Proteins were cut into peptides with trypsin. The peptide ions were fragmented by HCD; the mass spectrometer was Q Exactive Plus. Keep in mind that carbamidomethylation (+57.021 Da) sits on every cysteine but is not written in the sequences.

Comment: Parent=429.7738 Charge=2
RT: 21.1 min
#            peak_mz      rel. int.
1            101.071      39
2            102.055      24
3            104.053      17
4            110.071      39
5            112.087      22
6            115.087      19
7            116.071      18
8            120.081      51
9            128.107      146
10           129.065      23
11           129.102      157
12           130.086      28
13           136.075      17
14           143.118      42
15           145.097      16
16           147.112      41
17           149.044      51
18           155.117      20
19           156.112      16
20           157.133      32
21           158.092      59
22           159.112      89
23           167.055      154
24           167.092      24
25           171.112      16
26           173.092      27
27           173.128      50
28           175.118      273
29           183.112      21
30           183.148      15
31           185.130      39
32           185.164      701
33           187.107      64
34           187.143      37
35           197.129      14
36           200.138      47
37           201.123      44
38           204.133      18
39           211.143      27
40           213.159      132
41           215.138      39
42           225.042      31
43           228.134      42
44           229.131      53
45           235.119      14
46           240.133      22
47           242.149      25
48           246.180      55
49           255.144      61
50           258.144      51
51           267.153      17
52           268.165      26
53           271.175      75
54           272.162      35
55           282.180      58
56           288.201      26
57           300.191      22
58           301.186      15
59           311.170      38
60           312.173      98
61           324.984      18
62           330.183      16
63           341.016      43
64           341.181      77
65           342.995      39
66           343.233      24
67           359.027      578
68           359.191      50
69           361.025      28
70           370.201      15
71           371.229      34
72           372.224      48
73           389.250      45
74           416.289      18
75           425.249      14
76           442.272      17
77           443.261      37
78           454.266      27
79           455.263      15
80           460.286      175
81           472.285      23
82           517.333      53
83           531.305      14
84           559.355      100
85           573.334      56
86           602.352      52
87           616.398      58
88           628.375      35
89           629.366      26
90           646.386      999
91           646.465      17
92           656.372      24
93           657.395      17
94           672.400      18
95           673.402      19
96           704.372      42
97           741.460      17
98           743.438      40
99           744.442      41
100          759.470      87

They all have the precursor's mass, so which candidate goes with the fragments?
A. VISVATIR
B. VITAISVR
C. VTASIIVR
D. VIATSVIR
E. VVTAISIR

Answer: A, VISVATIR. Matched b and y ions by option: 9 for A, 4 for B, 6 for C, 6 for D and 6 for E.

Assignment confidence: 0.99
What each peak is: 175.118: y1; 288.201: y2; 389.250: y3; 460.286: y4; 559.355: y5; 646.386: y6; 759.470: y7; 213.159: b2; 300.191: b3; 158.092: y1-NH3; 271.175: y2-NH3; 372.224: y3-NH3; 442.272: y4-H2O; 443.261: y4-NH3; 628.375: y6-H2O; 629.366: y6-NH3; 741.460: y7-H2O; 371.229: y7-H2O^2; 282.180: b3-H2O; 185.164: a2; 143.118: int. VA-CO; 145.097: int. AT-CO; 159.112: int. SV-CO; 171.112: int. VA; 173.092: int. AT; 173.128: int. IS-CO; 183.112: int. IS-H2O; 187.107: int. SV; 187.143: int. TI-CO; 197.129: int. TI-H2O; 201.123: int. IS; 215.138: int. TI; 240.133: int. SVA-H2O; 258.144: int. SVA; 272.162: int. VAT; 359.191: int. SVAT; 112.087: immonium R-NH3